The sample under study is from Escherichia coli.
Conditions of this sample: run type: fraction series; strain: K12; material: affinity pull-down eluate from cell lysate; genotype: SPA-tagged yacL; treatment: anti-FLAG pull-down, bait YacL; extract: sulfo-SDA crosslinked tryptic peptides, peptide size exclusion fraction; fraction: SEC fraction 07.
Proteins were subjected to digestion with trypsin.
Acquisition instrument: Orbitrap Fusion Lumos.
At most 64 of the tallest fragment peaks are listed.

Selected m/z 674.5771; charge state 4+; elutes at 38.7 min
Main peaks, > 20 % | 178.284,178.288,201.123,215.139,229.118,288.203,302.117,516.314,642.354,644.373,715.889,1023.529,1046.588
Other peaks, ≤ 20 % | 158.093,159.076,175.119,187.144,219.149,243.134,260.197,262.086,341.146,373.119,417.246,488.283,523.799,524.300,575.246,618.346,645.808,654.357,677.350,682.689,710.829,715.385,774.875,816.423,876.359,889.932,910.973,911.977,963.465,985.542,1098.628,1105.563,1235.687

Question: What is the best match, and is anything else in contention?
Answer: ASENM[Oxidation]TPQDYIGHHLNNLQLDLR [99%]

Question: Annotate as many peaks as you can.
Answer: 175.119 y1, 288.203 y2, 516.314 y4, 644.373 y5, 985.542 y8, 1098.628 y9, 1235.687 y10, 618.346 y10^2, 715.385 y12^2, 910.973 y15^2, 1023.529 y17^2, 682.689 y17^3, 159.076 b2, 158.093 y1-17, 341.146 int. PQD, 715.889 y12^2 M+1

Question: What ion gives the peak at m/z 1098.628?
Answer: The peak at m/z 1098.628 comes from y9, that is, the last 9 residues (LNNLQLDLR), charge 1+.

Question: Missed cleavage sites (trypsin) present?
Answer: It has none.